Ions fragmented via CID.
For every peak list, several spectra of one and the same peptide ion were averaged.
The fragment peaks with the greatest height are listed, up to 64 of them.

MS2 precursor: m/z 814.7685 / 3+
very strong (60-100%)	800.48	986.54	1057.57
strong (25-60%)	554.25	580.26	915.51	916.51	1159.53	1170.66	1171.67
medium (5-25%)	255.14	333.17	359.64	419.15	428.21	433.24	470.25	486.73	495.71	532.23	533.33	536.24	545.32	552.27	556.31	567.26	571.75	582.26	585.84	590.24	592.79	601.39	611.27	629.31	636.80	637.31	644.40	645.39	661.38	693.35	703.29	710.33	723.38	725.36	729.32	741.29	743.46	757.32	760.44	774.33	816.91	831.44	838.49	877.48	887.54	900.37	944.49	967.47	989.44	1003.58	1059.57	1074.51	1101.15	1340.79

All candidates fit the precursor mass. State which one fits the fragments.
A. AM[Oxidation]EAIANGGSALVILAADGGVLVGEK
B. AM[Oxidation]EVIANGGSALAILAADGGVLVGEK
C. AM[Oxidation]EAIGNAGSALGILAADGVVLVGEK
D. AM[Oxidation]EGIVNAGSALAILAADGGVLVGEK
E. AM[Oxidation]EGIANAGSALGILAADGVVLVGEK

Answer: C

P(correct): 0.99
Fragment matches:
m/z 333.17: y3
m/z 419.15: b4
m/z 532.23: b5
m/z 545.32: y5
m/z 585.84: y12(2+)
m/z 644.40: y6
m/z 703.29: b7
m/z 710.33: b8-CH4SO
m/z 743.46: y7
m/z 757.32: b8-NH3
m/z 774.33: b8
m/z 800.48: y8
m/z 900.37: b10-H2O
m/z 915.51: y9
m/z 916.51: y9 iso1
m/z 986.54: y10
m/z 989.44: b11
m/z 1003.58: y22-H2O(2+)
m/z 1057.57: y11
m/z 1159.53: b13
m/z 1170.66: y12
m/z 1171.67: y12 iso1
m/z 1340.79: y14